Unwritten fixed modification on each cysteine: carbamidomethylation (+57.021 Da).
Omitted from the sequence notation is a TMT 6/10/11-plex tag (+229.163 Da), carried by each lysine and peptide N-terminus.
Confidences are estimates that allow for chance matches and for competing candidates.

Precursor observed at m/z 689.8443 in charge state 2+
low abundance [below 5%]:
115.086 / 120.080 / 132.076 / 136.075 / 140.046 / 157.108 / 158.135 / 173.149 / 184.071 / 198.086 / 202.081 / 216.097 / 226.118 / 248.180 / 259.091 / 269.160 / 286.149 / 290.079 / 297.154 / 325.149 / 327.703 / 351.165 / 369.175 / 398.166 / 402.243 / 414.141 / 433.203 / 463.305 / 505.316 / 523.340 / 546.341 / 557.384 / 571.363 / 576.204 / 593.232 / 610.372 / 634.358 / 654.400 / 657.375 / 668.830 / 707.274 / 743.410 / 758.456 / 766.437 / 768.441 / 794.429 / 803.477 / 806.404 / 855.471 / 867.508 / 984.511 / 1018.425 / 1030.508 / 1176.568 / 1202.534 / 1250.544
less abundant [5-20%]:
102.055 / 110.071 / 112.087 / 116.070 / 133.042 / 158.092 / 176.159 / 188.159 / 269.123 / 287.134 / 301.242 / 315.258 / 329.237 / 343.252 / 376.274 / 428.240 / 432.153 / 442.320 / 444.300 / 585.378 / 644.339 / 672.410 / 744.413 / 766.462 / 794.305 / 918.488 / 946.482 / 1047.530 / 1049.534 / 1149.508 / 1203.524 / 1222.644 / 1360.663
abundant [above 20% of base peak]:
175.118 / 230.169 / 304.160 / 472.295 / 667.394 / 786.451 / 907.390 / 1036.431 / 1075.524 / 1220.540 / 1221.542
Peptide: LELSNCEER
Confidence in the match: almost certain, 99%
Close rivals: none found
Explained intensity: 53%
Backbone bonds with an ion: 8 of 8
Protein: Ubiquinol-cytochrome C reductase hinge domain-containing protein (NEMVEDRAFT_v1g243558, A7S8G0)
Location: 61-69
Measured neutral mass: 1377.674 Da
Peaks accounted for:
175.118: y1
304.160: y2
433.203: y3
593.232: y4
707.274: y5
794.305: y6
907.390: y7
1036.431: y8
343.252: b1
472.295: b2
585.378: b3
672.410: b4
786.451: b5
946.482: b6
1075.524: b7
157.108: y1-H2O
158.092: y1-NH3
286.149: y2-H2O
287.134: y2-NH3
576.204: y4-NH3
1018.425: y8-H2O
654.400: b4-H2O
768.441: b5-H2O
315.258: a1
444.300: a2
557.384: a3
758.456: a5
918.488: a6
1047.530: a7
102.055: imm. E
112.087: imm. R-NH3
133.042: imm. C(cam)
230.169: intact tag

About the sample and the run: Derived from Nematostella vectensis. Recorded for this sample: material: decellularized mesoglea (extracellular matrix). Enzyme used for proteolysis: trypsin. These spectra were measured on Q Exactive.